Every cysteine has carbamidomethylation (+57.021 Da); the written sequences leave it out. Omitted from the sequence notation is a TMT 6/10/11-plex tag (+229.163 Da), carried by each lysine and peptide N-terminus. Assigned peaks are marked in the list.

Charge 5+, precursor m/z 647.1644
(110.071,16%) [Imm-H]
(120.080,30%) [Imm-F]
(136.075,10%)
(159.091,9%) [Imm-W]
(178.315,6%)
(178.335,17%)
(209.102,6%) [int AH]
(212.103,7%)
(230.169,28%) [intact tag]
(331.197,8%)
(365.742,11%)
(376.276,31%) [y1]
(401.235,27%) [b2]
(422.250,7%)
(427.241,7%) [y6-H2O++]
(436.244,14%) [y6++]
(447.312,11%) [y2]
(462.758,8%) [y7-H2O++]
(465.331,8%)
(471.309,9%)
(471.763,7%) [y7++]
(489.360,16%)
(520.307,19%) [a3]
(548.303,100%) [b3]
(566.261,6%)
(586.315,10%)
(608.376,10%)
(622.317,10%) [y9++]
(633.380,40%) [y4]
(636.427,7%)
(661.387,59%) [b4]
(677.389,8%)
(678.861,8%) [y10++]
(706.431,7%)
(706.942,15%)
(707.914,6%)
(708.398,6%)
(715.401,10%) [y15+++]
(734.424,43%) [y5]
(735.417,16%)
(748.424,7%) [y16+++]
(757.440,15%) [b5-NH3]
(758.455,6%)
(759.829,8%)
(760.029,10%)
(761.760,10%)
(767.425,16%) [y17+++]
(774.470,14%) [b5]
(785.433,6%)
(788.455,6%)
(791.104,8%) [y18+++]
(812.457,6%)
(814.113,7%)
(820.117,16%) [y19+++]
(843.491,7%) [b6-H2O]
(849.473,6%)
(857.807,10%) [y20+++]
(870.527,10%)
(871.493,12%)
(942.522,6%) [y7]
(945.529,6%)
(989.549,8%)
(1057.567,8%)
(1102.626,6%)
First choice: GNFILSAGVDKTTIIWDAHTGEAK
Chance of being right: 0.99
Theoretical neutral mass: 3230.7908 Da; Error: -1.6 ppm; Intensity explained: 66%; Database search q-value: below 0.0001

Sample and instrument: Sample organism: Homo sapiens. Sample details: material: cultured cells. The protease here was trypsin. MS2 spectra: HCD, acquired on Orbitrap Fusion Lumos.